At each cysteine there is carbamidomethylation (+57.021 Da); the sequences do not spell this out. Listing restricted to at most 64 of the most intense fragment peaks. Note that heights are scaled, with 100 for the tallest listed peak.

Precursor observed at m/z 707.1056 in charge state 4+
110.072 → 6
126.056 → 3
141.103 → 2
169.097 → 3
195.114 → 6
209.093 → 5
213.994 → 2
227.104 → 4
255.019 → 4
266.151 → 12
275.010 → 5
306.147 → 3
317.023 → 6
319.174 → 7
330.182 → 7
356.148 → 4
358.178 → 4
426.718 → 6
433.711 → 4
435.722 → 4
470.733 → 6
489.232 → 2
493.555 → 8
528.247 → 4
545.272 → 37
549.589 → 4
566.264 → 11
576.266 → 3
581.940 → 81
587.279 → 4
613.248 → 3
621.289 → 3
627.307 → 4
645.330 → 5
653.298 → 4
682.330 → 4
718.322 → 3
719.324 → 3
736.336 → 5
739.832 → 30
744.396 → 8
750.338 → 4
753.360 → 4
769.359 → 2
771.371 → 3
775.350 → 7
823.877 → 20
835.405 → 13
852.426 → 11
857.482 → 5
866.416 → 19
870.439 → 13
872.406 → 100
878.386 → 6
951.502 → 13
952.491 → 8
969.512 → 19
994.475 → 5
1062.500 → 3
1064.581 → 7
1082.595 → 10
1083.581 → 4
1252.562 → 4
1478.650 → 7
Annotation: 110.072 -> imm H, 141.103 -> internal-PA-CO, 169.097 -> internal-PA, 195.114 -> internal-PP, 209.093 -> b2-NH3, 227.104 -> internal-PE, 266.151 -> internal-PPA, 306.147 -> b3-NH3, 319.174 -> y3, 356.148 -> internal-PEE, 358.178 -> internal-PPY, 433.711 -> y8++, 489.232 -> y9-NH3++, 493.555 -> y13+++, 528.247 -> y5-NH3, 545.272 -> y5, 549.589 -> y15+++, 566.264 -> b5-NH3, 581.940 -> y16+++, 613.248 -> internal-PEEEQ, 621.289 -> internal-PPAPEE, 645.330 -> internal-PPYSTV, 653.298 -> b6-NH3, 682.330 -> y6, 739.832 -> y13++, 753.360 -> b7-H2O, 769.359 -> y7, 771.371 -> b7, 775.350 -> y14++, 823.877 -> y15++, 852.426 -> b8-H2O, 866.416 -> y8, 870.439 -> b8, 872.406 -> y16++, 951.502 -> b9-H2O, 952.491 -> b9-NH3, 969.512 -> b9, 994.475 -> y9, 1064.581 -> b10-H2O, 1082.595 -> b10, 1252.562 -> y11, 1478.650 -> y13
ID: QPPPYSTVVIPPAPEEEQPSHPEGSR
Reliability: 0.99
Other possibilities: none
Mods: none | Elemental formula: C125H189N33O42 | Precursor mass error: +9.4 ppm | Matched intensity: 82% | Source protein: Transmembrane protein 139 (TMEM139, Q8IV31) | Protein positions: 110-135 | Stretches of unproven order: Q1-T7, P14-E15, P22-E23, G24-R26

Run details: Species sampled: Homo sapiens. Fragmentation = HCD.